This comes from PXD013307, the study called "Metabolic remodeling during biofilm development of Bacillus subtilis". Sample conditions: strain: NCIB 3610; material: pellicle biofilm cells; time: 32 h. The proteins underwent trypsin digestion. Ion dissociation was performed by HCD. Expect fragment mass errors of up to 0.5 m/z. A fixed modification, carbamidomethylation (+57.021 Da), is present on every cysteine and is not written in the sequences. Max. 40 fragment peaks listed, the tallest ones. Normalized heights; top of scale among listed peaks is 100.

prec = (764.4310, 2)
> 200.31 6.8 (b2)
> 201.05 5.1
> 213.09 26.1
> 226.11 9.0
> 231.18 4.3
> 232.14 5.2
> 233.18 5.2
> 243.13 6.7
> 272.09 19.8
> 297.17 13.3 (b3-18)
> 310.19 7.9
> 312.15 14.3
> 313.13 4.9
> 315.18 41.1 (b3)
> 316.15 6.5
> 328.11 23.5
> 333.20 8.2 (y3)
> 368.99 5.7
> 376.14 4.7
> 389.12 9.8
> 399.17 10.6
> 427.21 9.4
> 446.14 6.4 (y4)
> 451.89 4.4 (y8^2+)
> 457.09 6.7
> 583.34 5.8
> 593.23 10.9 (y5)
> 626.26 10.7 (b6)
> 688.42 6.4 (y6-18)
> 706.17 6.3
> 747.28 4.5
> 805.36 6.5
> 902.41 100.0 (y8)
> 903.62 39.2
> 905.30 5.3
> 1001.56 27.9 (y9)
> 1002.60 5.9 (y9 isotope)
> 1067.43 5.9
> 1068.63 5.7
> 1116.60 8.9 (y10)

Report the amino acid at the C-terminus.
Residue: arginine (R).

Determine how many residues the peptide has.
The peptide is 14 residues long.

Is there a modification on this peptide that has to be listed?
Nope.

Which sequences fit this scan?
- AKDPDVPVIFISAR - 99%

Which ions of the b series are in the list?
b2, b3 and b6.

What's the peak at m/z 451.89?
The peak at m/z 451.89 comes from y8^2+, that is, the last 8 residues (PVIFISAR), charge 2+.

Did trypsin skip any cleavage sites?
Missed cleavages: 1; C-terminal to K2.

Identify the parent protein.
Transcriptional regulatory protein CssR (cssR, O32192), residues 69 to 82.